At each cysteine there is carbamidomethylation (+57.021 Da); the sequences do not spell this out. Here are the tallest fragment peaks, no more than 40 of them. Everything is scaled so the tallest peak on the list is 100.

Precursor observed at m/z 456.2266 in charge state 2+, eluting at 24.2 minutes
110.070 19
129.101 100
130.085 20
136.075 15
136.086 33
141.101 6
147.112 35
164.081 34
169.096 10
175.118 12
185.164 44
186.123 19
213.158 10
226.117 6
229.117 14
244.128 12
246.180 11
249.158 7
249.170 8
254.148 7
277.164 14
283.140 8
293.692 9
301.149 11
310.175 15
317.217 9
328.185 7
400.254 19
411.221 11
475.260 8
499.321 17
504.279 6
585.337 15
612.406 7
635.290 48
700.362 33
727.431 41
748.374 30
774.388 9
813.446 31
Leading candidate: (+26.02)-HLCVNSR
Reliability: moderate
Not ruled out: none found
Assignments: 175.118 y1; 475.260 y4; 635.290 y5; 748.374 y6; 164.081 b1; 277.164 b2; 136.086 a1; 249.170 a2; 283.140 internal VNS-H2O; 301.149 internal VNS; 110.070 imm H

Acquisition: The sample was obtained from Flavobacterium johnsoniae UW101. The sample: strain: UW101; material: soluble fraction; extract: SDS-PAGE gel bands, trypsin digest. The digestion used trypsin. Spectrometer: Orbitrap Fusion Lumos.